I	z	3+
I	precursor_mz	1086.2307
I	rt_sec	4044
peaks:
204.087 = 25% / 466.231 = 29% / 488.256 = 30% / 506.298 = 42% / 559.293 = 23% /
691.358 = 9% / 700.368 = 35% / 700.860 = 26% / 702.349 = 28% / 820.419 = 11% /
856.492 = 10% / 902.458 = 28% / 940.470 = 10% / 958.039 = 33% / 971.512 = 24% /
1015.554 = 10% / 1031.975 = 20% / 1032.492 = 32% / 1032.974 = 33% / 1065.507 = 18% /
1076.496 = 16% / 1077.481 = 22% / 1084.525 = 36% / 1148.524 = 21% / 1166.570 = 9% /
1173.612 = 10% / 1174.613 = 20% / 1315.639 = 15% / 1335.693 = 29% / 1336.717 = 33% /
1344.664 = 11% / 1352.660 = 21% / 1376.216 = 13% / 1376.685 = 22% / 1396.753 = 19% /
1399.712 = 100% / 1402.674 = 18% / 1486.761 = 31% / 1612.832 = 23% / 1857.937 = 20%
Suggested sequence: KYTLPPGVDPTQVSSSLSPEGTLTVE[+14.0157]APM[+15.9949]PK - low, 40%
Interpreted peaks: 488.256 [y4]; 559.293 [y5]; 702.349 [y6]; 902.458 [y8]; 1015.554 [y9]; 1173.612 [y11]; 1399.712 [y13]; 700.368 [y13²⁺]; 1486.761 [y14]; 1376.216 [y27²⁺]; 506.298 [b4]; 856.492 [b8]; 971.512 [b9]; 1396.753 [b13]; 1857.937 [b18]; 691.358 [y13-H2O²⁺]; 820.419 [b16-H2O²⁺]; 1376.685 [b27-NH3²⁺]; 466.231 [int. PPGVD]

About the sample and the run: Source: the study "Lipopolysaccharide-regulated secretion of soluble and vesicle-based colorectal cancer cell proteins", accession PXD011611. Taxonomy: Homo sapiens. Digestion: trypsin. For these measurements the instrument was Q Exactive and fragmentation was done by HCD.